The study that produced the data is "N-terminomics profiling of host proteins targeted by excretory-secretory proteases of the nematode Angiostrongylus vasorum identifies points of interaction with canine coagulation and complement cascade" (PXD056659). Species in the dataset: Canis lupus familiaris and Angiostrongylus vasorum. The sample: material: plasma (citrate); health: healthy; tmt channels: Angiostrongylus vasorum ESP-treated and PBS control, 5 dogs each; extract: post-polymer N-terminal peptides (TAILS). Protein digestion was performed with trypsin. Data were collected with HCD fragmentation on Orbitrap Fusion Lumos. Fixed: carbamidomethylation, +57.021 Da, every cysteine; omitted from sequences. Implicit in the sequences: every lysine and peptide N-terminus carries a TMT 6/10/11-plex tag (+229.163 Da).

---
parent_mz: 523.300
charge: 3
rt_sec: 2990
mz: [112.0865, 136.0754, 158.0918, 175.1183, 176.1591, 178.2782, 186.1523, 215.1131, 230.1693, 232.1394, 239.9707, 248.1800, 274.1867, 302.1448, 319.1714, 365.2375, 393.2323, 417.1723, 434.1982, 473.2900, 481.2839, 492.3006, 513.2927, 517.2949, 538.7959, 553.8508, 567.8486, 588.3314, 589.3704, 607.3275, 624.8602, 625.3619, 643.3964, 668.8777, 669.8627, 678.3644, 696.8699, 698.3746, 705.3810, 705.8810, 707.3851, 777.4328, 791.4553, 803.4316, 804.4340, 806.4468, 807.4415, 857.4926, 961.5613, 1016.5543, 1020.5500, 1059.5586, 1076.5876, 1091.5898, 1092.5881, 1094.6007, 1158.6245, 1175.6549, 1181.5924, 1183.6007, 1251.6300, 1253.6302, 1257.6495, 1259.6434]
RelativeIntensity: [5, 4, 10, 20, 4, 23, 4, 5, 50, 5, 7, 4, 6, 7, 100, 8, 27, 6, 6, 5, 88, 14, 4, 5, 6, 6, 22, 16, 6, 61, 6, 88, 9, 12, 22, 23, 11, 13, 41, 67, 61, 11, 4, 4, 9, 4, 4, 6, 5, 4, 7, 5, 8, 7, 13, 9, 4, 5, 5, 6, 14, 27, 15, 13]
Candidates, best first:
- YVDAVKDSGR, 0.99
Theoretical neutral mass: 1566.8772 Da | Cleavages seen: 9 of 9 | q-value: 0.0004 | Measured neutral mass: 1566.878 Da | Termini: one end was not made by the enzyme
Identified fragments: 112.0865 is imm. R-17, 136.0754 is imm. Y, 158.0918 is y1-17, 175.1183 is y1, 215.1131 is y2-17, 230.1693 is tag ion, 232.1394 is y2, 302.1448 is y3-17, 319.1714 is y3, 365.2375 is a1, 393.2323 is b1, 417.1723 is y4-17, 434.1982 is y4, 473.2900 is internal KD, 481.2839 is y7^2, 492.3006 is b2, 517.2949 is p-18^3, 538.7959 is y8^2, 567.8486 is b6^2, 588.3314 is y9^2, 607.3275 is b3, 625.3619 is b7^2, 643.3964 is internal DAVK, 668.8777 is b8^2, 678.3644 is b4, 777.4328 is b5, 791.4553 is y5, 961.5613 is y7, 1059.5586 is y8-17, 1076.5876 is y8, 1158.6245 is y9-17, 1175.6549 is y9